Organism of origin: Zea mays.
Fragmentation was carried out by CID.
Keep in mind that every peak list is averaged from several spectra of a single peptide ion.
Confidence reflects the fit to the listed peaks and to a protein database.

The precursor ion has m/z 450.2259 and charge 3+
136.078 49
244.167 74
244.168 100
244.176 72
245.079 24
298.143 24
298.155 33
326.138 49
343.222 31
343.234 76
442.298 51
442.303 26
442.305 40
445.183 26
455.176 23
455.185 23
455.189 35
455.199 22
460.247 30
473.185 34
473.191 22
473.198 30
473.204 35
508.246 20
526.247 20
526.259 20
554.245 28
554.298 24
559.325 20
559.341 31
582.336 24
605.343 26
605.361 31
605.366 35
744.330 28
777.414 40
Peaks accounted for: 136.078 (imm. Y), 244.167 (y2), 245.079 (b2), 326.138 (b3-H2O), 343.234 (y3), 442.303 (y4), 455.176 (b4-H2O), 473.185 (b4), 554.245 (b5-H2O), 605.366 (y5), 777.414 (y7)
Best candidate: EDVEVGDYVVPK
How sure: very high, 99%
Competing matches: -
Modifications: none; Elemental formula: C60H93N13O22; Calculated monoisotopic mass: 1347.6558 Da; Explained intensity: 36%; Bonds covered: 7 of 11